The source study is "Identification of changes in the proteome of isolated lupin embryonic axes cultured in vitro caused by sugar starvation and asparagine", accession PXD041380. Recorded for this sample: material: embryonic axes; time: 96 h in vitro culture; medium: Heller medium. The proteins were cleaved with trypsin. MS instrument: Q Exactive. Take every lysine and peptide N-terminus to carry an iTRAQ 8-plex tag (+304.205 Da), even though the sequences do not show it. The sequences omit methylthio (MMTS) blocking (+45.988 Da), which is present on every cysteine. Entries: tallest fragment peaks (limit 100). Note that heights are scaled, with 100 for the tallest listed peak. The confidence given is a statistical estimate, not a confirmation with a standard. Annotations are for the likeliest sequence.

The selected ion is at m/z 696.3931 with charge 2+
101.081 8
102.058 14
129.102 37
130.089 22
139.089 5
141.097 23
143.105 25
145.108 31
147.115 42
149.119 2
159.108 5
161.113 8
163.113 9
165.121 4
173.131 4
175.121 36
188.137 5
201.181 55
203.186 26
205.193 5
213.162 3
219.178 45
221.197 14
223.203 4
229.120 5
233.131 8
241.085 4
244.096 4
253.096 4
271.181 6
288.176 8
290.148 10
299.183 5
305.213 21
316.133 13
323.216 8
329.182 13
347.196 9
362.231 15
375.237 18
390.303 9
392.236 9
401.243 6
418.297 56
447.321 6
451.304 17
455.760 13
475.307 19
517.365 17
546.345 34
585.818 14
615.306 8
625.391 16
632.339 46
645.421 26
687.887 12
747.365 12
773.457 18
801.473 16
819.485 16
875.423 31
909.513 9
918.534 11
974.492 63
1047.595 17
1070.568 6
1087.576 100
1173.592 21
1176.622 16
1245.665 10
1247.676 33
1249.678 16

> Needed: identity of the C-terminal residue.
Arginine, i.e. R.

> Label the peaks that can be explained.
y1 at 175.121; y2-17 at 271.181; intact tag at 305.213; y3 at 375.237; a1 at 390.303; b1 at 418.297; b2 at 517.365; y5-17 at 615.306; y5 at 632.339; b3 at 645.421; precursor-17(2+) at 687.887; y6 at 747.365; y7 at 875.423; y8 at 974.492; b7-17 at 1087.576

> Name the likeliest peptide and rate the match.
LVQDQESLR
ID confidence: 99%

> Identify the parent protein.
V-type proton ATPase subunit C (Lalb_Chr14g0363981, A0A6A4PEI4, Lupinus albus), residues 267 to 275 (other genes whose proteins hold it: 3).

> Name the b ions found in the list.
b1, b2 and b3.